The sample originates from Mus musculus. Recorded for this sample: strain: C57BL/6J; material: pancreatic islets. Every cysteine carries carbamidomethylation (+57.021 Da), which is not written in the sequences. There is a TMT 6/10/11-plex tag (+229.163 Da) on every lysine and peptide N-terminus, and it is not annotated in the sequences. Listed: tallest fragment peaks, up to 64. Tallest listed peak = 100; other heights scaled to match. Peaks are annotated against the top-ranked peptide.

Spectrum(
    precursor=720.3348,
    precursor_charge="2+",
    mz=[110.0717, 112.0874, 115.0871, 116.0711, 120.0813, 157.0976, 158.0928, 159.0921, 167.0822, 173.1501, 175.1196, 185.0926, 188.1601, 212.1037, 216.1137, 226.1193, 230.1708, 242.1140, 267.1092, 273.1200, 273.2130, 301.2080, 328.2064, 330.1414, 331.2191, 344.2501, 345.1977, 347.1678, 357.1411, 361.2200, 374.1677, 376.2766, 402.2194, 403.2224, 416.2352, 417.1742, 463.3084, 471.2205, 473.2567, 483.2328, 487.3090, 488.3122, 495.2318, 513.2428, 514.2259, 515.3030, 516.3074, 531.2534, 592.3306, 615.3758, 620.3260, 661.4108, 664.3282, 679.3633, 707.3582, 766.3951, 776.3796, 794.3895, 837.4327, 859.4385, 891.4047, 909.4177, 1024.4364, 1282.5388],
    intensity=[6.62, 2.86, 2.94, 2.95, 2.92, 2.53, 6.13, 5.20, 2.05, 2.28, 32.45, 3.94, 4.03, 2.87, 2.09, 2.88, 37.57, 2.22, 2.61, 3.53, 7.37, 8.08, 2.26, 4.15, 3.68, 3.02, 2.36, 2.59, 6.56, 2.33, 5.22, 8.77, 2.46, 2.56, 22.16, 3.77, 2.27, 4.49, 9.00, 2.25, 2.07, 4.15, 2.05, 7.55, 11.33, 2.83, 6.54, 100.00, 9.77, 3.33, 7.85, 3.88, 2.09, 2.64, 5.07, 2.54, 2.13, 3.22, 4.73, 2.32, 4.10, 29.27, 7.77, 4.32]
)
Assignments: {"y5": 531.2534, "intact tag": 230.1708, "y1": 175.1196, "b7": 909.4177, "b2": 416.2352, "y5-NH3": 514.2259, "a4": 592.3306, "b3": 473.2567, "b1": 301.2080, "b4": 620.3260, "y10": 1024.4364, "y5-H2O": 513.2428, "a1": 273.2130, "int(DPSG)": 357.1411, "y1-NH3": 158.0928, "b5": 707.3582, "y3-NH3": 330.1414, "b7-H2O": 891.4047, "int(PS)": 185.0926, "y4-NH3": 417.1742, "y2-NH3": 273.1200, "b6": 794.3895, "F immonium": 120.0813, "R-NH3 immonium": 112.0874, "a5": 679.3633, "y3": 347.1678, "a6": 766.3951, "int(PS-CO)": 157.0976, "int(PSG)": 242.1140, "b6-H2O": 776.3796, "int(PS-H2O)": 167.0822}
Ranking:
1. AN[Deamidated]GFSSDPSGN[Deamidated]R - 0.99
Chemical formula: C56[13C]4H91N16[15N]O24
Calculated mass: 1438.6527 Da
Precursor error: +1.6 ppm
Intensity explained: 76%
Bond coverage: 9 of 11
Organism: Mus musculus
Residues the ladder does not order: P8-S9, G10-N11